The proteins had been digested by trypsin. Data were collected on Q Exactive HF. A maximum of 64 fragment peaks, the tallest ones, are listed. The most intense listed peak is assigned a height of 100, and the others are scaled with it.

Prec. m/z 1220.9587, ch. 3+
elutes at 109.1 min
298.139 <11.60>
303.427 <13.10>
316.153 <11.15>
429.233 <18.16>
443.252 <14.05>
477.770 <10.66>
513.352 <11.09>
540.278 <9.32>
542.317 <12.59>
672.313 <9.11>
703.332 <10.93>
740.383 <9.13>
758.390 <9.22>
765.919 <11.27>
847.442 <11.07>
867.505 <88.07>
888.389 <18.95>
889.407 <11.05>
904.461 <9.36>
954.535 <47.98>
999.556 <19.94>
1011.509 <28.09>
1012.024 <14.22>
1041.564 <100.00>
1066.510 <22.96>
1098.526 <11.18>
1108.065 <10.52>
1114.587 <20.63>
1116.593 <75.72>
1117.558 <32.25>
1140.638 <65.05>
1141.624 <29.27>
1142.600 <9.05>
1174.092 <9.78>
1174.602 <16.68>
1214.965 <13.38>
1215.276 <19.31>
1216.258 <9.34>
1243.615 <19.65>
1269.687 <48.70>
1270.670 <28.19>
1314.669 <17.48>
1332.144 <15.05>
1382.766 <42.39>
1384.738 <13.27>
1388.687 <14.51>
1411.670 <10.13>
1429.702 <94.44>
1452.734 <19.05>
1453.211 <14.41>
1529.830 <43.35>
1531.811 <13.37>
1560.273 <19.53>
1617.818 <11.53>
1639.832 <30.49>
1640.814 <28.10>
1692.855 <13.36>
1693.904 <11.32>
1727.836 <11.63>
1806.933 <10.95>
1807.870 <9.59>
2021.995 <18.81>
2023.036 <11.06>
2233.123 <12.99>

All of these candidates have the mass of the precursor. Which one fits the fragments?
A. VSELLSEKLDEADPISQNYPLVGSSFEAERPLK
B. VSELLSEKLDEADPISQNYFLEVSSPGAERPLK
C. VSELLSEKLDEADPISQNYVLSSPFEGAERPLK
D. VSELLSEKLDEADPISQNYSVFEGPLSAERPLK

B

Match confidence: firm, 99%
Fragment assignments:
| m/z | ion |
|---|---|
| 1041.564 | y10 |
| 1429.702 | b13 |
| 867.505 | y8 |
| 1116.593 | y20++ |
| 1140.638 | y11 |
| 1269.687 | y12 |
| 954.535 | y9 |
| 1529.830 | y14 |
| 1382.766 | y13 |
| 1639.832 | b15 |
| 1011.509 | y18++ |
| 1066.510 | b19++ |
| 1114.587 | b10 |
| 999.556 | b9 |
| 1560.273 | y28++ |
| 1215.276 | p-NH3+++ |
| 2021.995 | y18 |
| 429.233 | b4 |
| 1314.669 | b12 |
| 1174.602 | y21++ 13C |
| 1388.687 | b25-H2O++ |
| 443.252 | internal SELL |
| 1214.965 | p-H2O+++ |
| 1692.855 | b31-NH3++ |
| 542.317 | b5 |
| 298.139 | b3-H2O |
| 316.153 | b3 |
| 513.352 | y4 |
| 1806.933 | y16 |
| 477.770 | y9++ |
| 1108.065 | y20-NH3++ |
| 1411.670 | b13-H2O |
| 1174.092 | y21++ |
| 540.278 | internal PISQN |
| 758.390 | b7 |
| 740.383 | b7-H2O |